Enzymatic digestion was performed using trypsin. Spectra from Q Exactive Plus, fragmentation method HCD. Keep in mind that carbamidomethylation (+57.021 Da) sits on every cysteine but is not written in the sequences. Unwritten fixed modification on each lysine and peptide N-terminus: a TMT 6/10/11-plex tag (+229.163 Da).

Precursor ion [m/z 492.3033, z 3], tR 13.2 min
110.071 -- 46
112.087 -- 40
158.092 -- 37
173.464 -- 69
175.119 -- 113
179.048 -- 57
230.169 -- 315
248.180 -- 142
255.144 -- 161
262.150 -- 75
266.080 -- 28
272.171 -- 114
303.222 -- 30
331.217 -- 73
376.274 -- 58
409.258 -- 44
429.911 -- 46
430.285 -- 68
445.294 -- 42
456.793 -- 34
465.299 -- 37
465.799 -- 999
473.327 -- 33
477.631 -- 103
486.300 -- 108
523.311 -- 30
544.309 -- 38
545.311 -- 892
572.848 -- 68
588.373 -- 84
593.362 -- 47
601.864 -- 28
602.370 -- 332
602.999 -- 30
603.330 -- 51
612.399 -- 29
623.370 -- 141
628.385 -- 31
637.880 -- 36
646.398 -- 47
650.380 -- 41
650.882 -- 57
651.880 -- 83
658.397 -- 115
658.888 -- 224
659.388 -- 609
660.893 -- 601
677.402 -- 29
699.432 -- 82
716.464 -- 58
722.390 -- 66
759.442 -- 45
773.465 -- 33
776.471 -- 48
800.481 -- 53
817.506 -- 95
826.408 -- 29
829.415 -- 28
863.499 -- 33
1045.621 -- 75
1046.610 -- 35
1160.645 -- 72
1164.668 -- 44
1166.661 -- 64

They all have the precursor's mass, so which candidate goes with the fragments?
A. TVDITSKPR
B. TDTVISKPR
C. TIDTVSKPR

A: TVDITSKPR.

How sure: 99%
Assigned peaks: imm R-NH3 112.087 | y1-NH3 158.092 | y1 175.119 | cleaved tag 230.169 | y2-NH3 255.144 | y2 272.171 | a1 303.222 | b1 331.217 | y5^2 409.258 | b2 430.285 | int. SK 445.294 | y6-H2O^2 456.793 | y6^2 465.799 | parent-H2O^3 486.300 | y7^2 523.311 | b3 545.311 | y8^2 572.848 | b7-H2O^2 593.362 | b7^2 602.370 | y3-NH3 612.399 | b4 658.397 | y4-NH3 699.432 | y4 716.464 | b5 759.442 | y5-NH3 800.481 | y5 817.506 | y7 1045.621